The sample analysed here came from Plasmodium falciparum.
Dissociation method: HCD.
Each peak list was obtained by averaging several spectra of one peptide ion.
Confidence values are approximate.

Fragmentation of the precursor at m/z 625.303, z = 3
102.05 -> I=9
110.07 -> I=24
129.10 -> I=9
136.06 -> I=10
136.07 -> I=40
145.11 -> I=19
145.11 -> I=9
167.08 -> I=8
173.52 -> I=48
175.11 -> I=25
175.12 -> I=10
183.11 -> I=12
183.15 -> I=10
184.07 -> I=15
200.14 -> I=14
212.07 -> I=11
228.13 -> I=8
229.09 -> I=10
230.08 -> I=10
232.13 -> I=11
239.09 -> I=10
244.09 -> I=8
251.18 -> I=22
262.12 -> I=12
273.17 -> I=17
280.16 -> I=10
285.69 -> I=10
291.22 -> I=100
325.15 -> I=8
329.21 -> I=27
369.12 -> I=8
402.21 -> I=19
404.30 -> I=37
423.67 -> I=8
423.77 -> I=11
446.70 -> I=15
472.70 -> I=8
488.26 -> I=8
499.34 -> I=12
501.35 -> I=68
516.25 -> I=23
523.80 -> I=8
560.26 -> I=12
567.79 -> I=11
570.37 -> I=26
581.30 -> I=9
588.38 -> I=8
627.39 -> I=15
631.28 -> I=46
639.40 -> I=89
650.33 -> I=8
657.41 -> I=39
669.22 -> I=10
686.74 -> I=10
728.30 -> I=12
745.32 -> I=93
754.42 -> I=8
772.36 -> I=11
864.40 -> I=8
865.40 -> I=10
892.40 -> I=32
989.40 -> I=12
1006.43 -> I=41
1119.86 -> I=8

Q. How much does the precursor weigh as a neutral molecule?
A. Result 1872.887 Da; calc: (m/z − 1.00728) × 3.

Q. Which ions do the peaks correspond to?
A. 291.22 -> y1 +K[iTRAQ4plex] | 404.30 -> y2 +L | 501.35 -> y3 +P | 251.18 -> y3²⁺ | 273.17 -> b1 +[iTRAQ4plex]-Q | 402.21 -> b2 +E | 516.25 -> b3 +N | 631.28 -> b4 +D | 745.32 -> b5 +N | 892.40 -> b6 +F | 1006.43 -> b7 +N | 570.37 -> y4-H3PO4 | 650.33 -> y4-H2O | 285.69 -> y4-H3PO4²⁺ | 657.41 -> y5-H3PO4 | 329.21 -> y5-H3PO4²⁺ | 728.30 -> b5-NH3 | 989.40 -> b7-NH3 | 488.26 -> a3 | 864.40 -> a6 | 200.14 -> internal-NI-CO | 228.13 -> internal-NI | 230.08 -> internal-ND | 244.09 -> internal-EN | 262.12 -> internal-NF | 102.05 -> immonium E | 145.11 -> cleaved tag

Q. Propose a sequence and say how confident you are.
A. [iTRAQ4plex]-QENDNFNISS[Phospho]PLK[iTRAQ4plex] [95%]